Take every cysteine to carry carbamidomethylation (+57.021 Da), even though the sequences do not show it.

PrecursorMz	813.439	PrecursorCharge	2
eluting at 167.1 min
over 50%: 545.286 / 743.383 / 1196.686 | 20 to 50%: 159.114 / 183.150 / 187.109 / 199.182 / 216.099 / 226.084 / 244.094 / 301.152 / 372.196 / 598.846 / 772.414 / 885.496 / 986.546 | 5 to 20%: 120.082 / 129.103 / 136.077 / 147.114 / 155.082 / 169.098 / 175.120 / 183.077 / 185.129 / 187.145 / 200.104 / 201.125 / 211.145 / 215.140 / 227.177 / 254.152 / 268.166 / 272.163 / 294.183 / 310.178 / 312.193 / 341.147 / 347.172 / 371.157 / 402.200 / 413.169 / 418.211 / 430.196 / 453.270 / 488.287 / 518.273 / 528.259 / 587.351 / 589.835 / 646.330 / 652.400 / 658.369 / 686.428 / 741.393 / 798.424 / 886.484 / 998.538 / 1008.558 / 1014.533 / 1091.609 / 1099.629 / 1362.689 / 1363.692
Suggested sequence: SVNEPLTLNIPWSR
P(correct): 0.99
Molecular formula: C73H116N20O22
Monoisotopic mass: 1624.8573 Da
Observed mass: 1624.863 Da
Order not shown by the fragments: S1-V2, P11-S13
Annotation: a(2) (159.114); b(2)-18 (169.098); y(1) (175.120); internal-PL-28 (183.150); b(2) (187.109); internal-LT-28 (187.145); internal-PL (211.145); internal-LT (215.140); internal-NE-28 (216.099); internal-NE-18 (226.084); internal-NE (244.094); internal-PLT-18 (294.183); b(3) (301.152); internal-PLT (312.193); internal-NEP (341.147); a(4) (402.200); b(4)-17 (413.169); b(4) (430.196); y(4)-17 (528.259); y(4) (545.286); y(10)-18^2 (589.835); y(10)^2 (598.846); y(5) (658.369); y(6) (772.414); y(7) (885.496); y(8) (986.546); y(9) (1099.629); y(10) (1196.686)

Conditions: Source species: Homo sapiens. Sample conditions: method: Q Exactive, LC-MS/MS. The peptides result from digestion with trypsin. Fragment ions were generated by HCD.